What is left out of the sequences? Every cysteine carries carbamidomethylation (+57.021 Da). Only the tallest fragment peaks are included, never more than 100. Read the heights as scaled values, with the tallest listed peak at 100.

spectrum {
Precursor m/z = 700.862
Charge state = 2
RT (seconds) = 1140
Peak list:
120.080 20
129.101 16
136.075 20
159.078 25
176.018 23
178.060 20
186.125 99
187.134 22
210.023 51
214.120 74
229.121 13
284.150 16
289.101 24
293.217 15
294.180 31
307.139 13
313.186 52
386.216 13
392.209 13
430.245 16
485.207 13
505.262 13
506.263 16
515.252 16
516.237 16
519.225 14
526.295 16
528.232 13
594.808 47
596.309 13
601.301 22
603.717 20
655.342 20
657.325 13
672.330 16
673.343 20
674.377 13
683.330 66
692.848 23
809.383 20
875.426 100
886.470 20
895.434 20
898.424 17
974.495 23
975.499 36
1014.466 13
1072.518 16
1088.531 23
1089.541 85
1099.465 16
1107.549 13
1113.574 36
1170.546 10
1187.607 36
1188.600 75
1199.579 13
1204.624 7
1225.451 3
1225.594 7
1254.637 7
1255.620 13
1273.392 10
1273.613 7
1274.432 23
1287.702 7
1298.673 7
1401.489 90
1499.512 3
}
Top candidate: NVVNVSDHELFK
Certainty: strong
Other contenders: none in contention
Calculated monoisotopic mass: 1399.7096 Da
Share of listed intensity explained: 35%
Backbone bonds with an ion: 5 of 11
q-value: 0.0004
Residues whose order the peaks leave open: N1-V2, S6-L10, F11-K12
Annotation: 120.080 -> imm. F, 129.101 -> y1-18, 186.125 -> a2, 214.120 -> b2, 294.180 -> y2, 313.186 -> b3, 526.295 -> b5, 596.309 -> b6-17, 875.426 -> y7, 974.495 -> y8, 1088.531 -> y9, 1089.541 -> b10-18, 1107.549 -> b10, 1187.607 -> y10

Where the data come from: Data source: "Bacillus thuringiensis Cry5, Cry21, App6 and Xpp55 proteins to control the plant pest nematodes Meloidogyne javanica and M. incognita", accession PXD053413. Derived from Bacillus thuringiensis. Protein digestion was performed with trypsin. MS/MS acquired on TripleTOF 6600.